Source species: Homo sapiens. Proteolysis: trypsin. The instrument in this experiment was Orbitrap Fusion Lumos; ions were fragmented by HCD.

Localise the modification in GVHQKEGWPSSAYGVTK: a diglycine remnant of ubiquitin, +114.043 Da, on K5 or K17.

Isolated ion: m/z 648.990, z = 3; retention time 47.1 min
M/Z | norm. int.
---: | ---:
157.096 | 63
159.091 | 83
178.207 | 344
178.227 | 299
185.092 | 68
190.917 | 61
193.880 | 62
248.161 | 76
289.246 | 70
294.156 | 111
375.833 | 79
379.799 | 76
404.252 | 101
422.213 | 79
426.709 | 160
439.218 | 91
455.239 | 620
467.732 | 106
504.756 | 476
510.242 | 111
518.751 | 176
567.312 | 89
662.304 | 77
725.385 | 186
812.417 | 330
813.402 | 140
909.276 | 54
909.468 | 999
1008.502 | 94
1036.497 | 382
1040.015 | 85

The observation of y9 2+ at 455.239, y9 at 909.468 and b8 at 1036.497 is consistent with K5 and inconsistent with K17. Site assignment: K5 (GVHQK[GG]EGWPSSAYGVTK).

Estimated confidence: 99%
Peak labels:
b2 157.096
W immonium 159.091
PS internal 185.092
y2 248.161
b3 294.156
y4 404.252
b4 422.213
y9 2+ 455.239
b8-NH3 2+ 510.242
b8 2+ 518.751
y5 567.312
y7 725.385
y8 812.417
y9 909.468
a8 1008.502
b8 1036.497